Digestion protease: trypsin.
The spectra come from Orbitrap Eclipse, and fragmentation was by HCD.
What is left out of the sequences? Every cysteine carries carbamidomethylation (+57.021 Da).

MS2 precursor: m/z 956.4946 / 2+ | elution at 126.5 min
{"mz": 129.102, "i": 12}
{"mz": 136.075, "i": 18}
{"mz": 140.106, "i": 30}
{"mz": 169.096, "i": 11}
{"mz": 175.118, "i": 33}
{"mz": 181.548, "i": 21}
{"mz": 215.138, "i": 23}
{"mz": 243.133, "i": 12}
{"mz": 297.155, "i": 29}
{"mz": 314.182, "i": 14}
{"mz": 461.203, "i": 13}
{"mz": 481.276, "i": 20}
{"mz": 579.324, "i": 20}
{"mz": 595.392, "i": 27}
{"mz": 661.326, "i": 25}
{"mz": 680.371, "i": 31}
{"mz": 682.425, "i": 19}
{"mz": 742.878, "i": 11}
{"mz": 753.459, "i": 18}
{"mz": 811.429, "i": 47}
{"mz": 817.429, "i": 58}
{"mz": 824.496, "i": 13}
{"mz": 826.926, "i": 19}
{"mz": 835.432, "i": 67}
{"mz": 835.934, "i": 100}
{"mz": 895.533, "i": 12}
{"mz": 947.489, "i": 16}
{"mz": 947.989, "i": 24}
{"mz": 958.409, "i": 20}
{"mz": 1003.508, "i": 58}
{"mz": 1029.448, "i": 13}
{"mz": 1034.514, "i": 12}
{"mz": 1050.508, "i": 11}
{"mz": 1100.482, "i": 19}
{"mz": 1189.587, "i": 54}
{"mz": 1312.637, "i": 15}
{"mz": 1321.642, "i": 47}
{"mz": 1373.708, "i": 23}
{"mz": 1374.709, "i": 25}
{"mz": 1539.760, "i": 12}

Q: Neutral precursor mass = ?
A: 1910.975 Da, i.e. (m/z − 1.00728) × 2.

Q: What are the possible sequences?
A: ELPAQK(+56.03)WWHTGALYR [probable]

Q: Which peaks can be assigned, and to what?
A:
Y immonium	136.075
internal PA	169.096
y(1)	175.118
a(2)	215.138
b(2)	243.133
internal PAQ	297.155
internal PAQK(+56.03)	481.276
y(5)	579.324
y(6)	680.371
y(11)-NH3²⁺	742.878
y(7)	817.429
y(13)-NH3²⁺	826.926
y(13)²⁺	835.432
y(13)²⁺ 13C	835.934
parent-H2O²⁺	947.489
parent-NH3²⁺	947.989
y(8)	1003.508
y(9)	1189.587
y(10)	1373.708
y(10) 13C	1374.709

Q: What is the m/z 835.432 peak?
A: The ion y(13)²⁺ gives the peak at m/z 835.432; it corresponds to the last 13 residues (PAQKWWHTGALYR), charge 2+.

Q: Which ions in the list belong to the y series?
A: y1, y5, y6, y7, y8, y9, y10 and y13.